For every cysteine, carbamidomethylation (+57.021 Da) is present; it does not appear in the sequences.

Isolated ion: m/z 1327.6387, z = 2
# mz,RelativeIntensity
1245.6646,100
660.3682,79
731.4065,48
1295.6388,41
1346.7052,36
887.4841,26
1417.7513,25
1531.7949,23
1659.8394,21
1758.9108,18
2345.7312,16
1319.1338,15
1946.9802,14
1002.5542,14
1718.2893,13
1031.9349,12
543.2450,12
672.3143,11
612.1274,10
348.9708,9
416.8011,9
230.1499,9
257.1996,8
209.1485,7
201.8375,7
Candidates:
  [Acetyl]-SSTKDM[Oxidation]STVQNATPFNGVAPSTTVR	90%
Molecular formula: C110H180N32O42S | Error: -0.9 ppm | Matched intensity: 80% | Measured neutral mass: 2653.263 Da | Order not fixed by the main ion series: S1-M6, S7-T8, P14-N16, G17-V18, P20-R25
Annotated peaks:
m/z 230.1499: int. TK
m/z 543.2450: b5-H2O
m/z 660.3682: y6
m/z 731.4065: y7
m/z 887.4841: y9
m/z 1245.6646: y12
m/z 1295.6388: prec-CH4SO++
m/z 1319.1338: prec-NH3++
m/z 1346.7052: y13
m/z 1417.7513: y14
m/z 1531.7949: y15
m/z 1659.8394: y16
m/z 1758.9108: y17
m/z 1946.9802: y19

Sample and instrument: Biological source: Arabidopsis thaliana. Experimental condition: strain: Col-0; material: seedlings; time: 2 weeks old. Proteins were cut into peptides with trypsin. Setup: Q Exactive, HCD.